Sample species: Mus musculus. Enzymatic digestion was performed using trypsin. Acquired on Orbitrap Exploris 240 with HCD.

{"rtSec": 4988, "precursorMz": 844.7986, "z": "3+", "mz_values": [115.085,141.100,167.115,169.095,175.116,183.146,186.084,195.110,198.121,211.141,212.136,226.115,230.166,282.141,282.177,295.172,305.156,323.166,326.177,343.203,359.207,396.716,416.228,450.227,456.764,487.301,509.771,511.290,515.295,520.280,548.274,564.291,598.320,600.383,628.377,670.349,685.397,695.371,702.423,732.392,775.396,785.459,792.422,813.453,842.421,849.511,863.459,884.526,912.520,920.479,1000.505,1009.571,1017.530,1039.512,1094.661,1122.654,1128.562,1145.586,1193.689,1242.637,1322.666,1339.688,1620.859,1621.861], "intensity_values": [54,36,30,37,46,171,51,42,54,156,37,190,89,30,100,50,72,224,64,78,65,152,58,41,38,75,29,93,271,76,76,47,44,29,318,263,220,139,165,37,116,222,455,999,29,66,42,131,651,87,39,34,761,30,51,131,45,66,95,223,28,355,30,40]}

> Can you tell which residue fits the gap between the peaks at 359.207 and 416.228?
Gap of 57.021 observed, consistent with residue mass 57.021 for glycine (G).

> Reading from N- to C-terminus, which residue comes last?
Arginine (R).

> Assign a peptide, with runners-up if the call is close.
(tmt)-EGVLGQVPLAPPQPGAPPSPAPAR
How sure: 0.99

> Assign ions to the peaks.
813.453 (b6) | 1017.530 (y11) | 912.520 (b7) | 792.422 (y8) | 1339.688 (y14) | 628.377 (b4) | 515.295 (b3) | 670.349 (y14^2+) | 323.166 (int. PPQ) | 1242.637 (y13) | 785.459 (a6) | 685.397 (b5) | 226.115 (int. PQ) | 183.146 (int. PL-CO) | 211.141 (int. PL) | 396.716 (y8^2+) | 695.371 (y7) | 1122.654 (b9) | 884.526 (a7) | 775.396 (y8-NH3) | 282.177 (int. PLA) | 1193.689 (b10) | 511.290 (y5) | 230.166 (whole tag) | 920.479 (y10) | 343.203 (y3) | 548.274 (int. PPQPGA) | 487.301 (a3) | 1145.586 (y12) | 359.207 (b1) | 326.177 (y3-NH3) | 416.228 (b2) | 198.121 (int. PQ-CO) | 1094.661 (a9) | 186.084 (int. GQ) | 564.291 (y12-H2O^2+) | 175.116 (y1) | 1128.562 (y12-NH3) | 598.320 (y6) | 195.110 (int. PP) | 863.459 (y9) | 450.227 (int. PPSPA) | 1621.861 (y17 13C) | 1000.505 (y11-NH3) | 169.095 (int. AP) | 141.100 (int. AP-CO) | 1009.571 (b8) | 167.115 (int. PP-CO) | 1620.859 (y17) | 282.141 (int. PPS) | 600.383 (a4) | 1322.666 (y14-NH3)

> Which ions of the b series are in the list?
b1, b2, b3, b4, b5, b6, b7, b8, b9 and b10.

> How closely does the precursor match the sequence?
Error -12.8 ppm vs. calculated m/z 844.8094.

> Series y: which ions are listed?
y1, y3, y5, y6, y7, y8, y9, y10, y11, y12, y13, y14 and y17.